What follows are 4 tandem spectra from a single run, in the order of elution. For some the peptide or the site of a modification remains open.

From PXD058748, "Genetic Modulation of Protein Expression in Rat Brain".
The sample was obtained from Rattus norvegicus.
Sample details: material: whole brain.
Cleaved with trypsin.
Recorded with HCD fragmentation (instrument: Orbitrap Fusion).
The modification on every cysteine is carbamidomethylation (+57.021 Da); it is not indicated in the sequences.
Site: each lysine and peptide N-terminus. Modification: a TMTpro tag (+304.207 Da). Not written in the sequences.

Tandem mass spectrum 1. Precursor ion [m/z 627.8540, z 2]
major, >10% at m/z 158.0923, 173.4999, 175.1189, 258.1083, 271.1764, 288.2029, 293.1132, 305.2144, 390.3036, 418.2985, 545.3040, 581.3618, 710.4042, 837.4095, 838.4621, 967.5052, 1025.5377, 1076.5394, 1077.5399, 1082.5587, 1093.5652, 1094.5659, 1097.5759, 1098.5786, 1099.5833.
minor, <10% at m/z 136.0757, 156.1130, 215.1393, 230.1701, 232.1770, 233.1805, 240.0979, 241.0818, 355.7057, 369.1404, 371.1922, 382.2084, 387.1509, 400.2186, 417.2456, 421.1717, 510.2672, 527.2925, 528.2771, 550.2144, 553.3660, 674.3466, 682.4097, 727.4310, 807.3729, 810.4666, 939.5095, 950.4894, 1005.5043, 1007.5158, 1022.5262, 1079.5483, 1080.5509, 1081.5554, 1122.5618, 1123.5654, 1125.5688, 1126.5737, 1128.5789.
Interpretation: LYEQEIR
Assignment confidence: 0.60
Assigned peaks:
mz,ion
136.0757,imm(Y)
158.0923,y1-NH3
175.1189,y1
240.0979,internal EQ-H2O
258.1083,internal EQ
271.1764,y2-NH3
288.2029,y2
293.1132,internal YE
305.2144,tag ion
369.1404,internal EQE-H2O
371.1922,internal QEI
387.1509,internal EQE
390.3036,a1
400.2186,y3-NH3
417.2456,y3
418.2985,b1
421.1717,internal YEQ
527.2925,y4-H2O
528.2771,y4-NH3
545.3040,y4
550.2144,internal YEQE
553.3660,a2
581.3618,b2
674.3466,y5
682.4097,a3
710.4042,b3
810.4666,a4
837.4095,y6
838.4621,b4
939.5095,a5
967.5052,b5

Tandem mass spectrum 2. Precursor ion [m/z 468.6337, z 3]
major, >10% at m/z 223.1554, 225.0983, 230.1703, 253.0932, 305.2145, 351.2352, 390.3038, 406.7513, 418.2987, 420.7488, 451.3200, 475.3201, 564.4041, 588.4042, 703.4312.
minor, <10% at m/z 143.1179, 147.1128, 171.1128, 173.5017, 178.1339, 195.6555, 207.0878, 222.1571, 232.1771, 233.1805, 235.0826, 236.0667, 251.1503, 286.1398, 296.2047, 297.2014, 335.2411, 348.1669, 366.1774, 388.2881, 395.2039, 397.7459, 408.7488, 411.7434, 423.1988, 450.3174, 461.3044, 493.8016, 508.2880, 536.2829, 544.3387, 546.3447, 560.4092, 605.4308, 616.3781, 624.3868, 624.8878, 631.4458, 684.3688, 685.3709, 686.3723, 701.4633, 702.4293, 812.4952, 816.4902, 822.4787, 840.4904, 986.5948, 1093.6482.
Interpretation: LDLGHLK
Assignment confidence: 0.35
Alternative assignments: LDIGHLK [0.05]
Assigned peaks, taking the likeliest candidate:
mz,ion
143.1179,internal LG-CO
171.1128,internal LG
223.1554,internal HL-CO
251.1503,internal HL
286.1398,internal DLG
305.2145,tag ion
351.2352,y3++
390.3038,a1
411.7434,b5-H2O++
418.2987,b1
420.7488,b5++
423.1988,internal DLGH
451.3200,y1
493.8016,y6++
564.4041,y2
701.4633,y3
703.4312,b4
812.4952,a5
822.4787,b5-H2O
840.4904,b5
986.5948,y6

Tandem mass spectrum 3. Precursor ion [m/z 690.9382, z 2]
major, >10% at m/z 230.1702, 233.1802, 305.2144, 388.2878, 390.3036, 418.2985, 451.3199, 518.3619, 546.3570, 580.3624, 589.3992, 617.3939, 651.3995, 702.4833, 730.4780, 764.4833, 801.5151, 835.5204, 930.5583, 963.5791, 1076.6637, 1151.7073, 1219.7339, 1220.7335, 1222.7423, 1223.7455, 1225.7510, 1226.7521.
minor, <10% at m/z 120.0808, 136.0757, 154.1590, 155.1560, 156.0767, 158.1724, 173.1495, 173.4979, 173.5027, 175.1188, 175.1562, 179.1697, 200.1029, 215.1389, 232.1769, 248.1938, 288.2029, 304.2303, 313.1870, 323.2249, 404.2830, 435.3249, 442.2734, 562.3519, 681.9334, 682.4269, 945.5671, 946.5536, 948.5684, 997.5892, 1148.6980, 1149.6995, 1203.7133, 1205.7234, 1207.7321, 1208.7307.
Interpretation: LQAIAEK
Assignment confidence: 0.95
Assigned peaks:
mz,ion
200.1029,internal QA
305.2144,tag ion
313.1870,internal QAI
390.3036,a1
418.2985,b1
451.3199,y1
518.3619,a2
546.3570,b2
562.3519,y2-H2O
580.3624,y2
589.3992,a3
617.3939,b3
651.3995,y3
681.9334,precursor-H2O++
682.4269,precursor-NH3++
702.4833,a4
730.4780,b4
764.4833,y4
801.5151,b5
835.5204,y5
930.5583,b6
945.5671,y6-H2O
946.5536,y6-NH3
963.5791,y6

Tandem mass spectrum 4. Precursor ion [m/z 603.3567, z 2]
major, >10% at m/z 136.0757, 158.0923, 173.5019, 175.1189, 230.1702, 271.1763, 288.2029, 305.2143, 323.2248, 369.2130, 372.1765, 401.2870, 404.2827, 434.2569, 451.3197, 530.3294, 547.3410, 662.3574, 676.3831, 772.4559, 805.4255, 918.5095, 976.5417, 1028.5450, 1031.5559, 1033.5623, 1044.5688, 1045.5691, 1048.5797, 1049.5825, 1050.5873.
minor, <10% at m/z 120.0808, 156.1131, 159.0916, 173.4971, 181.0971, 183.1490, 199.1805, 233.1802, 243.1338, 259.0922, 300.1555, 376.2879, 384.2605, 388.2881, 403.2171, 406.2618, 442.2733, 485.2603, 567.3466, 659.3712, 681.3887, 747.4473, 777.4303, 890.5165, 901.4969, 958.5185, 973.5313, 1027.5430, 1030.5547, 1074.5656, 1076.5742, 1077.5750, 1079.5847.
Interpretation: EIEELLR
Assignment confidence: 0.90
Assigned peaks:
mz,ion
158.0923,y1-NH3
175.1189,y1
271.1763,y2-NH3
288.2029,y2
305.2143,tag ion
372.1765,internal IEE
384.2605,y3-NH3
401.2870,y3
406.2618,a1
434.2569,b1
485.2603,internal IEEL
530.3294,y4
547.3410,b2
659.3712,y5
676.3831,b3
772.4559,y6
777.4303,a4
805.4255,b4
890.5165,a5
918.5095,b5